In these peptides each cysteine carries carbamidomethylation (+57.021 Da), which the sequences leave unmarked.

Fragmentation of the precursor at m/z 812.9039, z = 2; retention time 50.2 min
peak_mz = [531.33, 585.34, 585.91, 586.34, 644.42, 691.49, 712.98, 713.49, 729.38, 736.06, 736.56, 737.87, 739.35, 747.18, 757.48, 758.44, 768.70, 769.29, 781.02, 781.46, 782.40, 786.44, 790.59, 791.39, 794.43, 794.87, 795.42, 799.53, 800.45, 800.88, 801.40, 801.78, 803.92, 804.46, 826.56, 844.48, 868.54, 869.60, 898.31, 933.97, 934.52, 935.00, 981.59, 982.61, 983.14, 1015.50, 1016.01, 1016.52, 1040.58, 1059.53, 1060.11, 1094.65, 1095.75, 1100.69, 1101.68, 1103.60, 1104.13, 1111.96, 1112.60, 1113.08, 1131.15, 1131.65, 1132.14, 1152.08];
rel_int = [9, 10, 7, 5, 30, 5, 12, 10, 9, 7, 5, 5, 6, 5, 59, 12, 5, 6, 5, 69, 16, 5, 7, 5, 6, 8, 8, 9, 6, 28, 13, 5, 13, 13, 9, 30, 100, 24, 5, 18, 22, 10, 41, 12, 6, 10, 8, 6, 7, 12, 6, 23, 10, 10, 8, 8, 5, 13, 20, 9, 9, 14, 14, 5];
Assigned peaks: 585.34: y6 | 781.46: y8 | 868.54: y9 | 981.59: y10 | 1094.65: y11 | 712.98: y14^2+ | 531.33: b5 | 644.42: b6 | 757.48: b7 | 844.48: b8 | 1040.58: b10 | 826.56: b8-H2O | 729.38: a7 | 803.92: precursor-H2O^2+ | 758.44: b7 13C | 782.40: y8 13C | 869.60: y9 13C | 982.61: y10 13C | 1095.75: y11 13C
Plausible peptides:
* AECGLLLSPVSGDVHA (very likely)
Modifications: only the fixed ones
Monoisotopic mass: 1623.7927 Da
Error: +0.4 ppm
Cleavages seen: 6 of 15
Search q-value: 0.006
Protein match: Microprocessor complex subunit DGCR8 (DGCR8, Q8WYQ5)
Cleavage: one end was not made by the enzyme

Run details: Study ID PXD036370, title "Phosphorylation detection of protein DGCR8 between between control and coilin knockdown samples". The sample was taken from Homo sapiens. Conditions of this sample: material: DGCR8 protein gel band; genotype: control; extract: in-gel tryptic digest. Digested with trypsin. These are CID spectra acquired on Orbitrap Fusion. Fragment masses are of low resolution, good to about 0.5 m/z.